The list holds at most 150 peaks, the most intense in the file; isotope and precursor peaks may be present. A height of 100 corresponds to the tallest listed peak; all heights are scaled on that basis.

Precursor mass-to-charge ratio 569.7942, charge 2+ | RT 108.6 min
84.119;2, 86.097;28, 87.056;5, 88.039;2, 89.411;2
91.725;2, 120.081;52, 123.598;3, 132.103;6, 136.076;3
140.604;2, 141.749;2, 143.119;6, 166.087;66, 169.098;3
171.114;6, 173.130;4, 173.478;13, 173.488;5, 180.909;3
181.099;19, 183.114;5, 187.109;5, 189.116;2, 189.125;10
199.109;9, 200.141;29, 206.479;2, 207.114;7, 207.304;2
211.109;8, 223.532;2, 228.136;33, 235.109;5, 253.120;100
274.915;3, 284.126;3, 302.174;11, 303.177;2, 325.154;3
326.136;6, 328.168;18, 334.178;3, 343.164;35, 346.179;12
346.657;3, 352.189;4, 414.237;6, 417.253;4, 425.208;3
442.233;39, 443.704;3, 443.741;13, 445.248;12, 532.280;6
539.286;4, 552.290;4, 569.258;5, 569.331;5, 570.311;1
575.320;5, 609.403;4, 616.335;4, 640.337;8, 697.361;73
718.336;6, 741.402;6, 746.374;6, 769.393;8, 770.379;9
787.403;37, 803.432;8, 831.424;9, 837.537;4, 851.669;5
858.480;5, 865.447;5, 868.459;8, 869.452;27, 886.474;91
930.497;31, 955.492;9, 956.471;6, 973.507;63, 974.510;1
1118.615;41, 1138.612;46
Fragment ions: y1 +F = 166.087 | y2 +S = 253.120 | y3 +V = 352.189 | y6 +PTF = 697.361 | b2 +NL = 228.136 | b3 +D = 343.164 | b4 +V = 442.233 | b5 +P = 539.286 | b6 +T = 640.337 | b7 +F = 787.403 | b8 +V = 886.474 | b9 +S = 973.507 | y2-H2O = 235.109 | y3-H2O = 334.178 | b2-NH3 = 211.109 | b3-H2O = 325.154 | b3-NH3 = 326.136 | b4-NH3 = 425.208 | b7-H2O = 769.393 | b7-NH3 = 770.379 | b8-H2O = 868.459 | b8-NH3 = 869.452 | b9-H2O = 955.492 | b9-NH3 = 956.471 | a1 = 87.056 | a2 = 200.141 | a4 = 414.237 | a8 = 858.480 | internal VS-H2O = 169.098 | internal PT-CO = 171.114 | internal PT-H2O = 181.099 | internal VS = 187.109 | internal PT = 199.109 | internal PTF-H2O = 328.168 | internal PTF = 346.179 | internal VPTF = 445.248 | internal PTFVS = 532.280 | imm(L/I) = 86.097 | imm(D) = 88.039 | imm(F) = 120.081 | b9 isotope = 974.510
Shortlist:
* NLDVPTFVSF (confidence 99%)
Modified residues: none; Elemental formula: C54H79N11O16; Calculated monoisotopic mass: 1137.5706 Da; Precursor error: +2.8 ppm; Explained intensity: 73%; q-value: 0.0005; From protein: GRB10-interacting GYF protein 2 (GIGYF2, Q6Y7W6); Observed mass: 1137.574 Da; Residues whose order the peaks leave open: N1-L2

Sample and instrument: In terms of species, the sample is from Homo sapiens. Sample conditions: run type: fraction series; strain: SK-N-MC expressing HLA-A*02:01; material: cells; health: Ewing sarcoma; treatment: untreated; extract: HLA class I peptides (bb7.2 immunoprecipitation); fraction: 8. The experiment did not involve protease digestion of the sample. Recorded on Orbitrap Fusion.